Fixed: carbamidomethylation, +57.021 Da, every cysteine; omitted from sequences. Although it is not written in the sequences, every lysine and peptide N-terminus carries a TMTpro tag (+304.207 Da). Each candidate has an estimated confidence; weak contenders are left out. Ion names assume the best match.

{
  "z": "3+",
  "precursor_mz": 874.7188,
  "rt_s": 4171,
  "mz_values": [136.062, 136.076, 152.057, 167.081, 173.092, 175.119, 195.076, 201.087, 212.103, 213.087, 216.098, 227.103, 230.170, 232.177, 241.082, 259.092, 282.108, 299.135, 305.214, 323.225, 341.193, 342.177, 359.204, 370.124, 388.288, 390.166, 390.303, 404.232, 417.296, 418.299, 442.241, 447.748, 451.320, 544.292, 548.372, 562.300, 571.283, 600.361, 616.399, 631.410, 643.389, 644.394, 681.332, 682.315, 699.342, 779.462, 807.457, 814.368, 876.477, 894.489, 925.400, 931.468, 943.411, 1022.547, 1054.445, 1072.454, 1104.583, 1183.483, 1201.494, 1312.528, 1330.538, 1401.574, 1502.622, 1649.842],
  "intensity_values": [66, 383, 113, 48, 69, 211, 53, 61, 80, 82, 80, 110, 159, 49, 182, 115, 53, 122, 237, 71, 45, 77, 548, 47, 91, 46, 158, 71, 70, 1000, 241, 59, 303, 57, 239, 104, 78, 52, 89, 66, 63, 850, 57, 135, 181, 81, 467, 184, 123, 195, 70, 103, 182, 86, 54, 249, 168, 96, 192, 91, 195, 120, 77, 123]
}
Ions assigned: 175.119: y1, 359.204: y3, 418.299: b1, 644.394: b3, 807.457: b4, 894.489: b5, 1022.547: b6, 341.193: y3-H2O, 342.177: y3-NH3, 442.241: y4-H3PO4, 571.283: y5-H3PO4, 699.342: y6-H3PO4, 814.368: y7-H3PO4, 943.411: y8-H3PO4, 1072.454: y9-H3PO4, 1201.494: y10-H3PO4, 1330.538: y11-H3PO4, 1401.574: y12-H3PO4, 1502.622: y13-H3PO4, 876.477: b5-H2O, 390.303: a1, 616.399: a3, 779.462: a4, 173.092: internal-TA, 201.087: internal-AE, 216.098: internal-SQ, 227.103: internal-PE, 241.082: internal-EE-H2O, 259.092: internal-EE, 390.166: internal-PEY, 136.076: Y immonium, 305.214: tag ion
First choice: LPEYSQTAEEEEDQET[+79.9663]PSR
Confidence: 0.99
Formula: C100[13C]7H166N25[15N]2O47P; Calculated monoisotopic mass: 2621.1343 Da; Matched intensity: 70%; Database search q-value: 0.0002; From protein: Apoptotic chromatin condensation inducer in the nucleus (Acin1, Q9JIX8); Precursor neutral mass: 2621.135 Da

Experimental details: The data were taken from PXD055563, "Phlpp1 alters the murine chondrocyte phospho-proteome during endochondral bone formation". Sample from Mus musculus. Recorded for this sample: material: chondrocytes; extract: phosphopeptide enriched (Fe-NTA); fraction: 09. Digestion of the proteins employed trypsin. What were the spectra measured on? Orbitrap Fusion Lumos.